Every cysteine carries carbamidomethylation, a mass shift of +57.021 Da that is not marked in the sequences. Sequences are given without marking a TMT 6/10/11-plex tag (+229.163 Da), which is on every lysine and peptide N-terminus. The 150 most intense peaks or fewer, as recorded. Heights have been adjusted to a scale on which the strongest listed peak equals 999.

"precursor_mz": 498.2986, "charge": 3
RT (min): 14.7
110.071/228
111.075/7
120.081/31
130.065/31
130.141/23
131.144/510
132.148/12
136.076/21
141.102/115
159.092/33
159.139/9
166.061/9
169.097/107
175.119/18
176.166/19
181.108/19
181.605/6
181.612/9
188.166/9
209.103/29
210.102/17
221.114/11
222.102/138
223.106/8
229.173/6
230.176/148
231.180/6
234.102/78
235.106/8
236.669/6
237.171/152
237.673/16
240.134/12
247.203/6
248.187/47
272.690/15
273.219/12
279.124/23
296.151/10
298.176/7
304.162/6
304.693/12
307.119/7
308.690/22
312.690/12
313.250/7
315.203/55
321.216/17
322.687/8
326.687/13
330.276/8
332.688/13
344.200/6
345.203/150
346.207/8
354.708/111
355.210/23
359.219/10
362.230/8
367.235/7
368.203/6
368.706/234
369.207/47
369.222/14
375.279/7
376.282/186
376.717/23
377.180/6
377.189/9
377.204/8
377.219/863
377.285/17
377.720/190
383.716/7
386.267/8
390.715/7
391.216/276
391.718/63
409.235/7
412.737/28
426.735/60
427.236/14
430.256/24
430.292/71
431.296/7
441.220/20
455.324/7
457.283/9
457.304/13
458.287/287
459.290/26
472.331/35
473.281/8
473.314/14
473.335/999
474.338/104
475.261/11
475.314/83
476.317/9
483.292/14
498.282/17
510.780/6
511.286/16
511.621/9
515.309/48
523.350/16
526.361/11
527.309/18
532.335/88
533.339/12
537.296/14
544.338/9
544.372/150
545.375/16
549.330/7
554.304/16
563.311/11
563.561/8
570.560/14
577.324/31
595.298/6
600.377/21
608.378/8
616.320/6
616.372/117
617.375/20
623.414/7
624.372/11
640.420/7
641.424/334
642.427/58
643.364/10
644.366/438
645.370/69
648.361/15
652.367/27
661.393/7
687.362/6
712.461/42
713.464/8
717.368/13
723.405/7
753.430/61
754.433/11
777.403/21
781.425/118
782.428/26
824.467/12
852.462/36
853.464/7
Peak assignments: 376.282: y1, 473.335: y2, 237.171: y2 2+, 544.372: y3, 272.690: y3 2+, 641.424: y4, 321.216: y4 2+, 712.461: y5, 345.203: b1, 458.287: b2, 644.366: b3, 781.425: b4, 391.216: b4 2+, 852.462: b5, 426.735: b5 2+, 475.261: b6 2+, 510.780: b7 2+, 455.324: y2-H2O, 526.361: y3-H2O, 623.414: y4-H2O, 430.292: a2, 616.372: a3, 753.430: a4, 824.467: a5, 141.102: internal-AP-CO, 169.097: internal-AP, 181.108: internal-HA-CO, 209.103: internal-HA, 240.134: internal-APA, 110.071: immonium H, 159.092: immonium W, 130.141: reporter, 131.144: reporter, 111.075: immonium H iso1, 132.148: reporter iso1, 237.673: y2 2+ iso1, 346.207: b1 iso1, 391.718: b4 2+ iso1, 427.236: b5 2+ iso1, 431.296: a2 iso1, 459.290: b2 iso1, 474.338: y2 iso1, 545.375: y3 iso1, 617.375: a3 iso1, 642.427: y4 iso1, 645.370: b3 iso1, 713.464: y5 iso1, 754.433: a4 iso1, 782.428: b4 iso1, 853.464: b5 iso1
Shortlist:
1. DLWHAPAPK, probability 99%
PTMs: only the fixed ones
Calculated mass: 1491.8604 Da
Precursor error: +9.1 ppm
Intensity explained: 61%
Precursor neutral mass: 1491.874 Da
Specificity: one end was not made by the enzyme
Order not shown by the fragments: none

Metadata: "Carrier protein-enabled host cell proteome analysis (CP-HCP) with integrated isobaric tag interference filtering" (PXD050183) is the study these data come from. The sample comes from Escherichia coli. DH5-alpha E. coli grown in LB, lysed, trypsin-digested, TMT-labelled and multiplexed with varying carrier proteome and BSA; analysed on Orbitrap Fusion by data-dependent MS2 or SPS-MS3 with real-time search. Sample conditions: strain: DH5-alpha; material: cell lysate digest; medium: LB broth. Proteolysis: trypsin. The spectra come from Orbitrap Fusion, and fragmentation was by HCD.